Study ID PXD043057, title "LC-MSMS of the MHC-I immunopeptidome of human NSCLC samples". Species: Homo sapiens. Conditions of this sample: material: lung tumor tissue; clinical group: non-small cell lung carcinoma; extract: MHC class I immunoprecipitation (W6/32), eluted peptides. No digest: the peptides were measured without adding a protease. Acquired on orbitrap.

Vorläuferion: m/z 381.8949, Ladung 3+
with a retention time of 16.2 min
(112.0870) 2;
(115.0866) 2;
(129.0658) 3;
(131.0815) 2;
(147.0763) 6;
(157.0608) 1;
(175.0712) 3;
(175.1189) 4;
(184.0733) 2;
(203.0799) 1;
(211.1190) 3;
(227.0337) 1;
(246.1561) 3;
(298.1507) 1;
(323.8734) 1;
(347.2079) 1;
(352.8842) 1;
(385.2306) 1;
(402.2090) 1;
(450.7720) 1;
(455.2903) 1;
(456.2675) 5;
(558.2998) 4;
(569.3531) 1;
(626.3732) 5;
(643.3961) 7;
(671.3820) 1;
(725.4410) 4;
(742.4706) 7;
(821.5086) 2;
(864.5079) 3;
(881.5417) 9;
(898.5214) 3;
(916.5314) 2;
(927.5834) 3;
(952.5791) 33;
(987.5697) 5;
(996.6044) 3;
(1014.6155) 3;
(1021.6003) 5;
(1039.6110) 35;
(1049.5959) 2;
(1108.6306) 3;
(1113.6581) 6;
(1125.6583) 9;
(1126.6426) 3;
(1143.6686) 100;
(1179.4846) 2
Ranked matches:
- SSARVGLARAR: 0.99
Molecular formula: C46H86N20O14
Precursor error: -0.3 ppm
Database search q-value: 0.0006
Protein: Napsin-A (NAPSA, O96009)
Taxon: Homo sapiens
Residues the ladder does not order: A3-R4, A8-R9
Matched peaks:
(112.0870) 2 Imm-R-NH3;
(115.0866) 2 ?;
(129.0658) 3 ?;
(131.0815) 2 ?;
(147.0763) 6 a2;
(157.0608) 1 b2-H2O;
(175.0712) 3 b2;
(175.1189) 4 y1;
(184.0733) 2 ?;
(203.0799) 1 ?;
(211.1190) 3 ?;
(227.0337) 1 ?;
(246.1561) 3 y2;
(298.1507) 1 ?;
(323.8734) 1 y9^3;
(347.2079) 1 ?;
(352.8842) 1 y10^3;
(385.2306) 1 y3-NH3;
(402.2090) 1 b4;
(450.7720) 1 ?;
(455.2903) 1 ?;
(456.2675) 5 y4-NH3;
(558.2998) 4 b6;
(569.3531) 1 y5-NH3;
(626.3732) 5 y6-NH3;
(643.3961) 7 y6;
(671.3820) 1 b7;
(725.4410) 4 y7-NH3;
(742.4706) 7 y7;
(821.5086) 2 ?;
(864.5079) 3 ?;
(881.5417) 9 y8-NH3;
(898.5214) 3 b9;
(916.5314) 2 ?;
(927.5834) 3 ?;
(952.5791) 33 y9-NH3;
(987.5697) 5 ?;
(996.6044) 3 ?;
(1014.6155) 3 ?;
(1021.6003) 5 ?;
(1039.6110) 35 y10-NH3;
(1049.5959) 2 ?;
(1108.6306) 3 ?;
(1113.6581) 6 ?;
(1125.6583) 9 ?;
(1126.6426) 3 ?;
(1143.6686) 100 parent;
(1179.4846) 2 ?